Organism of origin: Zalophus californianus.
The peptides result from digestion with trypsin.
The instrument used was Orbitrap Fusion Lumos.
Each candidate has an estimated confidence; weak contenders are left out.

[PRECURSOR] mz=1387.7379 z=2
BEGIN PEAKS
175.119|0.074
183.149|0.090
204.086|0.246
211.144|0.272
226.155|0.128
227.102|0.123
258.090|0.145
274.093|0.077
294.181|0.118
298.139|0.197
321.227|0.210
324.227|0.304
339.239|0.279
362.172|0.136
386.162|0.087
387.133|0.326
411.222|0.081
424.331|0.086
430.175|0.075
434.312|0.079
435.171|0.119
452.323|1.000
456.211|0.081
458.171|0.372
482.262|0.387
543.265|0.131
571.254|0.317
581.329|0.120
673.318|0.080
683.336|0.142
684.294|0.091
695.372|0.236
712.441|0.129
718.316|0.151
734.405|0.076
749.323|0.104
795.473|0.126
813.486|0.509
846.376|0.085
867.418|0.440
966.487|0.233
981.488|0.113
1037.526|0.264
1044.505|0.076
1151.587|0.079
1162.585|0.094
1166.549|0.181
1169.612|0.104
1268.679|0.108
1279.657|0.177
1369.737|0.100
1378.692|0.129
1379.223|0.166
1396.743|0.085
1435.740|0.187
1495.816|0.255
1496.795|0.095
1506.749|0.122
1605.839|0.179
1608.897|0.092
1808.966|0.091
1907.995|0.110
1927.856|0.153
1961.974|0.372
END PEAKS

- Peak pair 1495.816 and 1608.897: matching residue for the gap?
  The residue matching the gap of 113.081 is leucine or isoleucine (L/I), residue mass 113.084.

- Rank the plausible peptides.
  KPLLPYTPGSDVAGVIEAVGDNVSTFK
Posterior probability: 0.99

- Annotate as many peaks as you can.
  183.149 [PL-28 internal] | 211.144 [PL internal] | 226.155 [b(2)] | 294.181 [y(2)] | 321.227 [b(3)-18] | 324.227 [PLL internal] | 339.239 [b(3)] | 362.172 [PYT internal] | 434.312 [b(4)-18] | 452.323 [b(4)] | 456.211 [PGSDV internal] | 482.262 [y(4)] | 581.329 [y(5)] | 695.372 [y(6)] | 712.441 [b(6)] | 795.473 [b(7)-18] | 813.486 [b(7)] | 867.418 [y(8)] | 966.487 [y(9)] | 981.488 [y(20)(2+)] | 1037.526 [y(10)] | 1169.612 [b(11)] | 1268.679 [b(12)] | 1279.657 [y(12)] | 1379.223 [parent-17(2+)] | 1396.743 [b(14)] | 1435.740 [y(14)] | 1495.816 [b(15)] | 1605.839 [y(16)] | 1608.897 [b(16)] | 1808.966 [b(18)] | 1961.974 [y(20)]